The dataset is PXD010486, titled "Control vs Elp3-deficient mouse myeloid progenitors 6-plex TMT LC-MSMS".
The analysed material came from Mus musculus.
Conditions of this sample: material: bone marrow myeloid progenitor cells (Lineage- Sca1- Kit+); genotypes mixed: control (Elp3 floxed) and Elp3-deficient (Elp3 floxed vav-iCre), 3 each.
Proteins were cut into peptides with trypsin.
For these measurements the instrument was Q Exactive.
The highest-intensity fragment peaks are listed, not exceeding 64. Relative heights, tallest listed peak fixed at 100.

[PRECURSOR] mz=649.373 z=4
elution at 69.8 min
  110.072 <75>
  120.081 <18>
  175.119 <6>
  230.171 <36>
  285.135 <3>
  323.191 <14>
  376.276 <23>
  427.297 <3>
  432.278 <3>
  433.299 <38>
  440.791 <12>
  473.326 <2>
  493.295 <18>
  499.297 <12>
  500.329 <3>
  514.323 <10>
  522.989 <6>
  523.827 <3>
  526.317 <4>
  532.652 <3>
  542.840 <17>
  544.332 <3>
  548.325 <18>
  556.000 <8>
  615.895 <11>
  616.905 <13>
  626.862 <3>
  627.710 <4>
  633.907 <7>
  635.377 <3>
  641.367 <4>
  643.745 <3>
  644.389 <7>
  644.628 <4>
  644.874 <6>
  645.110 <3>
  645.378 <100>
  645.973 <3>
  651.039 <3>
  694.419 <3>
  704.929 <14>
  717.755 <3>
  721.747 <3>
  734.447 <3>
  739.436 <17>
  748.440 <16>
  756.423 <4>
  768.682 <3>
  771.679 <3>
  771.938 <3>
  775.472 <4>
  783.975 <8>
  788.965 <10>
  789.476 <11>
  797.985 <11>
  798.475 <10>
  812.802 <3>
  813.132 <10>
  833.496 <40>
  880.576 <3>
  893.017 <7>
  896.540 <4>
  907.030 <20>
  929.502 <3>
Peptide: [+229.1629]-VK[+229.1629]GHFGPINSVAFHPDGK[+229.1629] (0.99)
Modified residues: a TMT 6/10/11-plex tag on the N-terminus, a TMT 6/10/11-plex tag on K2 and a TMT 6/10/11-plex tag on K18; Elemental formula: C112[13C]12H191N28[15N]3O29; Matched intensity: 75%; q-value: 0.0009; Organism: Mus musculus; Order taken from the database: V1-H4, P7-I8
Ion assignments:
645.378 → y4
110.072 → imm. H
833.496 → b12++
433.299 → y2
230.171 → intact tag
376.276 → y1
907.030 → b13++
120.081 → imm. F
548.325 → y3
542.840 → b6++
739.436 → b10-H2O++
748.440 → b10++
323.191 → y4++
704.929 → b9++
499.297 → b10+++
440.791 → b4++
797.985 → b11++
789.476 → b11-NH3++
514.323 → b5++
788.965 → b11-H2O++
556.000 → b12+++
644.874 → parent-H2O++++
880.576 → b4
432.278 → b8+++
285.135 → int HF
645.110 → parent-NH3++++
929.502 → y6